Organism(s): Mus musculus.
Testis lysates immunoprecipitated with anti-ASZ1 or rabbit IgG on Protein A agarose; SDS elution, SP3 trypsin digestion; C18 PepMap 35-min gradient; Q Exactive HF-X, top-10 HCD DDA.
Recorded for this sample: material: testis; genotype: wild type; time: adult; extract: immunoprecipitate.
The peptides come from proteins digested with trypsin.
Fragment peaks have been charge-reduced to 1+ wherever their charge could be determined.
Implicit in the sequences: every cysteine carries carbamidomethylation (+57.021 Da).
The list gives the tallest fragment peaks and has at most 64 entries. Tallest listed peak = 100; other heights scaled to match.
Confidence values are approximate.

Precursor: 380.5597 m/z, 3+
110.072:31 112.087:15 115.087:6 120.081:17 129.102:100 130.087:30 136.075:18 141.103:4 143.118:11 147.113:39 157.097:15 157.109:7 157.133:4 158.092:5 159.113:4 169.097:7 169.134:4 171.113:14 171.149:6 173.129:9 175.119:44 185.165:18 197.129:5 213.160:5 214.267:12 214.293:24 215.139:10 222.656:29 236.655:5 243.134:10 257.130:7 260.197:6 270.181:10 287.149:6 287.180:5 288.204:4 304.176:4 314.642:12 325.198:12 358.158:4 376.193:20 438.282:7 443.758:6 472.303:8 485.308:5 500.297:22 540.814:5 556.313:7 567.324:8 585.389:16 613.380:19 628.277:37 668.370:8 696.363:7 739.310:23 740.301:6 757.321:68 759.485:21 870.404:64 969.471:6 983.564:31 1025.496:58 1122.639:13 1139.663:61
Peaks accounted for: y1 (175.119) | y2 (288.204) | y3++ (222.656) | y4++ (287.180) | b2 (243.134) | b5 (567.324) | b6 (696.363) | y1-H2O (157.109) | y1-NH3 (158.092) | y4-NH3 (556.313) | a2 (215.139) | a6 (668.370) | precursor (1139.663) | imm R-NH3 (112.087)
Putative peptide: ELRPAERLR
Match confidence: 0.90
Theoretical neutral mass: 1138.6571 Da
Precursor error: +0.2 ppm
Protein's organism: Mus musculus
Order not fixed by the main ion series: E1-L2, R3-A5